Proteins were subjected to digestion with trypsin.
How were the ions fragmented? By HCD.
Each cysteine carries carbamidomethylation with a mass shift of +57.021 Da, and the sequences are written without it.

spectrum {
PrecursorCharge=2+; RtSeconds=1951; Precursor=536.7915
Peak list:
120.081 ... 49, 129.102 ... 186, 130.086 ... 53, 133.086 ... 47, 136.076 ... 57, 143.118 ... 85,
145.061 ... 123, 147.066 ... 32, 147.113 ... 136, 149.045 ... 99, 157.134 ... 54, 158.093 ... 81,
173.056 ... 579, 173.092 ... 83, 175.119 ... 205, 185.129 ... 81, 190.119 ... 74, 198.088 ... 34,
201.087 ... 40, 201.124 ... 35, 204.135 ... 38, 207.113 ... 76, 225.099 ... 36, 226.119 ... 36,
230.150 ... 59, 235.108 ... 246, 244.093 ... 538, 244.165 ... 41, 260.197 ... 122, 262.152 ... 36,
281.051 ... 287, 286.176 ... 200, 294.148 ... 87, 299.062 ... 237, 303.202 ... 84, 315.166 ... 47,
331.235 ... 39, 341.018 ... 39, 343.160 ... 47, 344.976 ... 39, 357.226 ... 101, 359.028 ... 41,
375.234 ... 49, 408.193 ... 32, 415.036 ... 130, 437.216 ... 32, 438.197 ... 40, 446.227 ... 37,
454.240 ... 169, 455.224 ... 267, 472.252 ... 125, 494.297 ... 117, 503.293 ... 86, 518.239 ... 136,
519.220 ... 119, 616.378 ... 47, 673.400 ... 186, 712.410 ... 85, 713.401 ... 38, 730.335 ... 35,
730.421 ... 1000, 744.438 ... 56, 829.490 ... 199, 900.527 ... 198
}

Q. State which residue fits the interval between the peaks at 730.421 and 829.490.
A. Gap: 99.069 | Match: valine (V) | Residue mass: 99.068

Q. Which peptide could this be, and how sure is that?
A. [Carbamyl]-EAVGGLQTVR
Match probability: 99%

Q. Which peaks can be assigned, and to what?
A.
| m/z | ion |
|---|---|
| 175.12 | y1 |
| 375.23 | y3 |
| 503.29 | y4 |
| 616.38 | y5 |
| 673.40 | y6 |
| 730.42 | y7 |
| 829.49 | y8 |
| 900.53 | y9 |
| 173.06 | b1 |
| 244.09 | b2 |
| 343.16 | b3 |
| 158.09 | y1-NH3 |
| 357.23 | y3-H2O |
| 712.41 | y7-H2O |
| 713.40 | y7-NH3 |
| 145.06 | a1 |
| 315.17 | a3 |
| 201.12 | internal-TV |

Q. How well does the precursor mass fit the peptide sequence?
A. Calculated m/z 536.7909 implies an error of +1.1 ppm.

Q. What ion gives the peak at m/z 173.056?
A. Assignment for m/z 173.056: b1, i.e. the first residue (E), charge 1+.

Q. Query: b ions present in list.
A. b1, b2 and b3.

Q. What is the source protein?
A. Antigen peptide transporter 2 (TAP2, Q03519), residues 334 to 343.